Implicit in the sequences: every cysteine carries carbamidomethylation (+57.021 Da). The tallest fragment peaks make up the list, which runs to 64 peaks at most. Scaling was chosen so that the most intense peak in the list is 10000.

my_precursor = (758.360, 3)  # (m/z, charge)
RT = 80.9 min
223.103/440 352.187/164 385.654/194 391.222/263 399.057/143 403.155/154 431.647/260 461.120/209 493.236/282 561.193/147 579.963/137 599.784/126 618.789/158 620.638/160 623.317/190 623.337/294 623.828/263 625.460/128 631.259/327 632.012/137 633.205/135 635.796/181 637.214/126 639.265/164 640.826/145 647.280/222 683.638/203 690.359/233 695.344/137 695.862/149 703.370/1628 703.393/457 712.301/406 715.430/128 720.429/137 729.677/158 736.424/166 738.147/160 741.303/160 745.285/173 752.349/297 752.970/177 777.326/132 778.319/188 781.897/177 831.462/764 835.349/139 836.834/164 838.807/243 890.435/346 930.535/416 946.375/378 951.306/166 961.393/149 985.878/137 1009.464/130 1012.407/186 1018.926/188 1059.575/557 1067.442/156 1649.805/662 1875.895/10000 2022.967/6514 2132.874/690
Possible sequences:
  SYFPESWMWEVKPISSSGR	0.99
Chemical formula: C105H149N25O30S
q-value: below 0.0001
Order taken from the database: S1-Y2, P4-E5, W7-M8, P13-I14, S15-R19
Fragment annotation: 352.19 -> y_7 2+ | 493.24 -> y_5 | 623.34 -> y_11 2+ | 703.37 -> y_7 | 752.35 -> parent-H2O 3+ | 781.90 -> y_13 2+ | 831.46 -> y_8 | 930.54 -> y_9 | 1059.58 -> y_10 | 1649.81 -> y_14 | 1875.90 -> y_16 | 2022.97 -> y_17

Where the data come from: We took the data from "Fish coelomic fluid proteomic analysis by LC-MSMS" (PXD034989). Protease used: trypsin. The instrument used was timsTOF Pro.